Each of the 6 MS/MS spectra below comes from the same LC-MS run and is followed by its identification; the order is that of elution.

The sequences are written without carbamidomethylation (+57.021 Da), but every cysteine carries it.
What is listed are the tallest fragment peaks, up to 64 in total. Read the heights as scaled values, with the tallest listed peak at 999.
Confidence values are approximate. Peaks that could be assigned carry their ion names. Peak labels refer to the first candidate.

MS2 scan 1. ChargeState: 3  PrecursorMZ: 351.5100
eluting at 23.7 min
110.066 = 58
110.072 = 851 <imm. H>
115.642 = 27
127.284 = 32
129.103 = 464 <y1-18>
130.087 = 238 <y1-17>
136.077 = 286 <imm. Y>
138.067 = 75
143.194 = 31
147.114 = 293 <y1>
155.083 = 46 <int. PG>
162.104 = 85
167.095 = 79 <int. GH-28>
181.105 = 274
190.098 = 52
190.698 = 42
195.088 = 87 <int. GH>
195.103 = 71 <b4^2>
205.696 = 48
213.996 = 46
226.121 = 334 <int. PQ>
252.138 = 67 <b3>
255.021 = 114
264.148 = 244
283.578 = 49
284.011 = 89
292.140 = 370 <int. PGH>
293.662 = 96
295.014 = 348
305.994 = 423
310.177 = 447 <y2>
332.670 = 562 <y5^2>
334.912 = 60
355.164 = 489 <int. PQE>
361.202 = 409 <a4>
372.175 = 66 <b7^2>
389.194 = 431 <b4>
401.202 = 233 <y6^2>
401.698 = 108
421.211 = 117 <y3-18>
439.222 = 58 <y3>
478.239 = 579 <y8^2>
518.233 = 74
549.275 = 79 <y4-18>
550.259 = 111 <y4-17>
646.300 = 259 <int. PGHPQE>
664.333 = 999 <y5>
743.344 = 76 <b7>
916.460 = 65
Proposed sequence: PPGHPQEYK - probable
Elemental formula: C48H69N13O14
Intensity explained: 77%
From protein: Anoctamin-6 (ANO6, Q4KMQ2)
Measured neutral mass: 1051.508 Da
Order not fixed by the main ion series: P2-G3, P5-Q6

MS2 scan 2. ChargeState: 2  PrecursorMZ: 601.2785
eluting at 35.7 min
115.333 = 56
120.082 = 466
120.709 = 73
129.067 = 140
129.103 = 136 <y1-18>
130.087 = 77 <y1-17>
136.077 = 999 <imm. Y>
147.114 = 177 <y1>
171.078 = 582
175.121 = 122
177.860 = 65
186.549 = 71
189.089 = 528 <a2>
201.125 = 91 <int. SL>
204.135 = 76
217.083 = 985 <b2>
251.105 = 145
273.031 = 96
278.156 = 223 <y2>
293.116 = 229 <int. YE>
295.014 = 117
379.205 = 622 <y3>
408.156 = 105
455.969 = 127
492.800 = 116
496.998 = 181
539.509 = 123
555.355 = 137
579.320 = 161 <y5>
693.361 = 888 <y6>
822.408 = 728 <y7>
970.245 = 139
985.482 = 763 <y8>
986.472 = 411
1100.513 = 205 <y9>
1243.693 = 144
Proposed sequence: TDYENSLTMK - secure
Elemental formula: C50H80N12O20S
Intensity explained: 66%
From protein: Anoctamin-6 (ANO6, Q4KMQ2)
Measured neutral mass: 1200.542 Da
Order not fixed by the main ion series: S6-L7

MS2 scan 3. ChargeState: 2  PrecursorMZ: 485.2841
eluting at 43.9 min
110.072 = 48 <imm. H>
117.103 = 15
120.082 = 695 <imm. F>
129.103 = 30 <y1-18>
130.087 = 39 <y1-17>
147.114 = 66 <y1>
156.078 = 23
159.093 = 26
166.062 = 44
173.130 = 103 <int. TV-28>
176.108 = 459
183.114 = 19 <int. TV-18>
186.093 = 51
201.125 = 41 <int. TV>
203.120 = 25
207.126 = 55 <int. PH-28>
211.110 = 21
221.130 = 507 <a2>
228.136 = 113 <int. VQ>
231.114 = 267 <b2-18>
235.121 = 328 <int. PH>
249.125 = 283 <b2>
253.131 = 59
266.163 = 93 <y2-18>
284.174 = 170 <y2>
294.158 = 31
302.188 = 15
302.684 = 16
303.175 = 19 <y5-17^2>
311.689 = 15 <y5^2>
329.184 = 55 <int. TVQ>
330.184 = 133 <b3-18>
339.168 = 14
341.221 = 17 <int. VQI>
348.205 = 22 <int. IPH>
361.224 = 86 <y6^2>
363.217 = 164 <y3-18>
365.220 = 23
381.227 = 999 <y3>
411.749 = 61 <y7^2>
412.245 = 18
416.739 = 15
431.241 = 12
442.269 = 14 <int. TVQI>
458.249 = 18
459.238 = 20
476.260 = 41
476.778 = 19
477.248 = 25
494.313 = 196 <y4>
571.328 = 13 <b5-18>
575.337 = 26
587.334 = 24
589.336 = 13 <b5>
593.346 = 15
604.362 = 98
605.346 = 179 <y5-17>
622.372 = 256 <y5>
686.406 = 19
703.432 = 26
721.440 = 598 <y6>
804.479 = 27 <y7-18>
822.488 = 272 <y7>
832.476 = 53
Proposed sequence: FTVQIPHK - secure
Elemental formula: C46H72N12O11
Intensity explained: 83%
From protein: Guanine nucleotide-exchange factor SEC12 (PREB, Q9HCU5)
Measured neutral mass: 968.554 Da
Order not fixed by the main ion series: none

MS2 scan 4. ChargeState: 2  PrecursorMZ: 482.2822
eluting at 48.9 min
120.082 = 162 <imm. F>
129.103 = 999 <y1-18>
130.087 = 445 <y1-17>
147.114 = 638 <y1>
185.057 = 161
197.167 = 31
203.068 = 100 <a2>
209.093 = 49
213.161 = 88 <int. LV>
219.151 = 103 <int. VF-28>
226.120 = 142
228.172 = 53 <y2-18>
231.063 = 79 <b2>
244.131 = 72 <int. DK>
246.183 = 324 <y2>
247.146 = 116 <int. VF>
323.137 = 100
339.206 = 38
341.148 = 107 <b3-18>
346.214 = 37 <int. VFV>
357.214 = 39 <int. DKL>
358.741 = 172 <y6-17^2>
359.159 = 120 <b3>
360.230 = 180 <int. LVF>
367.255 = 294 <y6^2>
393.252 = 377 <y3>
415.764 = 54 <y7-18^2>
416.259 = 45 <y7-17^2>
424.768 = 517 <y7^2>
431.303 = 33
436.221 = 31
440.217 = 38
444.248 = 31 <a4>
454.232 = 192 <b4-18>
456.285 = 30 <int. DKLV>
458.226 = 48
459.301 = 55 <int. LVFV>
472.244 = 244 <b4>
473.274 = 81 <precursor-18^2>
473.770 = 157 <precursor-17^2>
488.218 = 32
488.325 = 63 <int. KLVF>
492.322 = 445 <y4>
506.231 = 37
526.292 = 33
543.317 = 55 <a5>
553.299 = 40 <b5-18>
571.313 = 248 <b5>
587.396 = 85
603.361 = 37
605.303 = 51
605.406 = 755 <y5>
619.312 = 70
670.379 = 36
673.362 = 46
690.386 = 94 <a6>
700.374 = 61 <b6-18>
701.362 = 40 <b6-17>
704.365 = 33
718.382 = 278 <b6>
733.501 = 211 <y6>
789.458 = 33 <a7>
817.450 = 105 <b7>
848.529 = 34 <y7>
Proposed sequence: DDKLVFVK - secure
Elemental formula: C45H74N10O13
Intensity explained: 88%
From protein: Anoctamin-6 (ANO6, Q4KMQ2)
Measured neutral mass: 962.550 Da
Order not fixed by the main ion series: none

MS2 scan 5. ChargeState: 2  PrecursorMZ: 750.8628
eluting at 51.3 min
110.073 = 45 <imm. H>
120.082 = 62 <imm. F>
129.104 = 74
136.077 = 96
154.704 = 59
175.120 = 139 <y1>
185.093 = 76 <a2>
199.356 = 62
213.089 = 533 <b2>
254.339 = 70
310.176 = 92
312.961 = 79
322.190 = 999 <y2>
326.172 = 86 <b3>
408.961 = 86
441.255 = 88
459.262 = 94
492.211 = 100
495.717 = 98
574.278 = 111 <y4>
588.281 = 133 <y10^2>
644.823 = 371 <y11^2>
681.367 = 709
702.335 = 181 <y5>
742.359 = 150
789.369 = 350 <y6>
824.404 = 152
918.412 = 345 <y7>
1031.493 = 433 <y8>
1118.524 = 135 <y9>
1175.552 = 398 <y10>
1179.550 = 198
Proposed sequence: PDLGSLESQHDFR - secure
Elemental formula: C64H97N19O23
Intensity explained: 67%
From protein: Anoctamin-6 (ANO6, Q4KMQ2)
Measured neutral mass: 1499.711 Da
Order not fixed by the main ion series: P1-D2, H10-D11

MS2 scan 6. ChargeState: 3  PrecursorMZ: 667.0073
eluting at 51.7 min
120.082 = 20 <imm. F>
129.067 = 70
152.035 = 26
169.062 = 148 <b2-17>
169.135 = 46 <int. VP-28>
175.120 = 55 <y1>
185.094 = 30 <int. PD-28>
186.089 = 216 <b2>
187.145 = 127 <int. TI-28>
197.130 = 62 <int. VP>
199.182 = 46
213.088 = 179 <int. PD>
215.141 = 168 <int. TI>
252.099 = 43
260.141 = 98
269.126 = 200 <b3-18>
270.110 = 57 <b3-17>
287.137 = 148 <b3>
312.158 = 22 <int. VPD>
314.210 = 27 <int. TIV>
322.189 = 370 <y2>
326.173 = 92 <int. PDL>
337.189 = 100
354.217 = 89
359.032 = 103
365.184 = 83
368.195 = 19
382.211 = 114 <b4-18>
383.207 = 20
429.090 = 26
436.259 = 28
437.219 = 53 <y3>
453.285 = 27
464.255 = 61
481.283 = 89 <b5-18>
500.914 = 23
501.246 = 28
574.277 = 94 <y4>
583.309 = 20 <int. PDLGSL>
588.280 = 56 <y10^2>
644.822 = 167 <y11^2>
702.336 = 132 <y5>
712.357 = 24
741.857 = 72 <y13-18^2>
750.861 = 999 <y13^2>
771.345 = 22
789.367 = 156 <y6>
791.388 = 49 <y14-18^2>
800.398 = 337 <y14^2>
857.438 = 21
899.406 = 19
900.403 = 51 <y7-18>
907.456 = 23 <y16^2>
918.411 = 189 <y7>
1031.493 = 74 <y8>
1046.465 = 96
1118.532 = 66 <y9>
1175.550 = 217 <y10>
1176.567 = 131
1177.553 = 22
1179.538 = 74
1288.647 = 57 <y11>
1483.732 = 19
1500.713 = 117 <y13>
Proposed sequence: GQTIVPDLGSLESQHDFR - secure
Elemental formula: C86H135N25O30
Intensity explained: 79%
From protein: Anoctamin-6 (ANO6, Q4KMQ2)
Measured neutral mass: 1998.000 Da
Order not fixed by the main ion series: G1-Q2, P6-D7

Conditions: The biological source of the sample is Homo sapiens. MS2 fragmentation method: HCD.